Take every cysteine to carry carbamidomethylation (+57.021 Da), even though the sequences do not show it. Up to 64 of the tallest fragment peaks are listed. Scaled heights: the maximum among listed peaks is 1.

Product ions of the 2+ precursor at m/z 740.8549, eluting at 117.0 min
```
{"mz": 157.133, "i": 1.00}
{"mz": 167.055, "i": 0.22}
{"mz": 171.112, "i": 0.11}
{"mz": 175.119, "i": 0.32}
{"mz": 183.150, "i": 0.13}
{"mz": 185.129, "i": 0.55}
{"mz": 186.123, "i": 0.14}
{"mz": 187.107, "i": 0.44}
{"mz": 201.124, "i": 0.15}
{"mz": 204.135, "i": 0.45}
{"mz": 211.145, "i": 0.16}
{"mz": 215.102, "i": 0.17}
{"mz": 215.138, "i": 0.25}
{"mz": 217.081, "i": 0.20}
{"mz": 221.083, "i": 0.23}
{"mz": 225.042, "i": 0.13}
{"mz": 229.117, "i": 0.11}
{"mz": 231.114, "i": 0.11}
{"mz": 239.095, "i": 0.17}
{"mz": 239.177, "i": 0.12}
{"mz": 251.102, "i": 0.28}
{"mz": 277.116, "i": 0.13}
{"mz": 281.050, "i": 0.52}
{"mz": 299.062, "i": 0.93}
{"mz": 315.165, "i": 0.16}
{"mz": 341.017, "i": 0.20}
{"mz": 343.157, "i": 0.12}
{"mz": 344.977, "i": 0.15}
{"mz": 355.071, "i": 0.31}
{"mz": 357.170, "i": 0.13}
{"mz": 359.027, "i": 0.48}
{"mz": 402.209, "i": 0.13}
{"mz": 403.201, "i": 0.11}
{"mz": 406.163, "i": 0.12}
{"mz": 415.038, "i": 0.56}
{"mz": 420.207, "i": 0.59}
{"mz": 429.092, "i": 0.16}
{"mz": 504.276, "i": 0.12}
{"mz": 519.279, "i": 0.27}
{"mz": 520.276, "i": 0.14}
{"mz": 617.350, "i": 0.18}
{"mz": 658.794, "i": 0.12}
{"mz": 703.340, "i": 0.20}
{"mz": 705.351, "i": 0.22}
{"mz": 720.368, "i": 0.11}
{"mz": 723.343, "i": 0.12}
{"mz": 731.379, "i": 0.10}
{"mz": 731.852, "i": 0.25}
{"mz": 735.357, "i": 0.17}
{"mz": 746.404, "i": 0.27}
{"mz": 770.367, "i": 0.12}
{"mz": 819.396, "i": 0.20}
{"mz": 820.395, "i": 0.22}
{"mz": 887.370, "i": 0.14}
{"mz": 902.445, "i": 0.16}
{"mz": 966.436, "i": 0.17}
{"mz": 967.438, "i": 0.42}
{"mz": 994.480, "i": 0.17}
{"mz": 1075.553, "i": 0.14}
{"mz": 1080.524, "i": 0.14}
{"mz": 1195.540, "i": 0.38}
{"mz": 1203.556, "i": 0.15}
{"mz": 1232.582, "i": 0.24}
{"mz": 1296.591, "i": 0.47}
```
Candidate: ALTDLM[Oxidation]N[Deamidated]WVSEGK, very likely
Mods: oxidation on M6 and deamidation on N7
Formula: C64H101N15O23S
Theoretical neutral mass: 1479.6915 Da
Matched intensity: 35%
Bond coverage: 8 of 12
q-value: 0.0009
Residues the ladder does not order: A1-L2, L5-M6, S10-E11, G12-K13
Marked peaks: {"157.133": "a2", "420.207": "y4", "185.129": "b2", "1296.591": "y11", "204.135": "y2", "187.107": "y2-NH3", "1195.540": "y10", "519.279": "y5", "731.852": "precursor-H2O(2+)", "1232.582": "y11-CH4SO", "820.395": "y7", "705.351": "y6", "315.165": "y3-H2O", "186.123": "y2-H2O", "1080.524": "y9"}

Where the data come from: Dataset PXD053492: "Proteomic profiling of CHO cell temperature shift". Sample origin: Cricetulus griseus. Conditions of this sample: strain: CHO-K1 (monoclonal antibody producing); material: cells; medium: SFM-II; treatment: temperature shift to 31 °C. The sample was digested using trypsin. Fragment spectra were generated by HCD and measured on Orbitrap Eclipse.